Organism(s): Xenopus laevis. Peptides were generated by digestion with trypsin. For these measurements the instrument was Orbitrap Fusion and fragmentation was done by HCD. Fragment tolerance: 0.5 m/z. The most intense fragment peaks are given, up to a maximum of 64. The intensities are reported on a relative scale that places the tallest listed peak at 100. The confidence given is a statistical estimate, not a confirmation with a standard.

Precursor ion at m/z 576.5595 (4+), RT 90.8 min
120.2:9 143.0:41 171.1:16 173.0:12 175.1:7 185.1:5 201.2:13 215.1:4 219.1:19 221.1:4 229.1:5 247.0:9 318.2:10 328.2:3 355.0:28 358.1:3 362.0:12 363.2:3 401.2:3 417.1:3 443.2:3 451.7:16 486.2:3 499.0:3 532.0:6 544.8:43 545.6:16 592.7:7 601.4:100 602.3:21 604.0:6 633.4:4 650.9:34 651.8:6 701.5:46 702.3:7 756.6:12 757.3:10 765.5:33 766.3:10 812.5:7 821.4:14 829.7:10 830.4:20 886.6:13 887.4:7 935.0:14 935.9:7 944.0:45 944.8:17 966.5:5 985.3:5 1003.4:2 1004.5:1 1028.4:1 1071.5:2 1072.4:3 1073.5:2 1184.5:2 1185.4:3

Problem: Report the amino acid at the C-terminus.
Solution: R, arginine.

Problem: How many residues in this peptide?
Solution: The peptide is 20 residues long.

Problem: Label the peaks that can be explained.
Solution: y10++ at 601.4, y12++ or b13++ at 701.5, y16++ at 944.0, y9++ at 544.8, a2+ at 143.0, y11++ at 650.9, y13++ at 765.5, y7++ or b8++ at 451.7, b2+ at 171.1, y16-H2O++ at 935.0, y15++ or b16++ at 886.6, y13-H2O++ or b7-H2O+ at 756.6, y14++ at 829.7, b3+ at 318.2, imm F at 120.2, y1+ at 175.1, y5+ at 633.4, b4+ at 417.1, y9-NH3+ at 1071.5

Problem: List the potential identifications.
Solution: AVFVDLEQTVIGEIRTGHYR
Posterior probability: 99%

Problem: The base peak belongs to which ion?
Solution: Assignment for m/z 601.4: y10++, i.e. the last 10 residues (IGEIRTGHYR), charge 2+.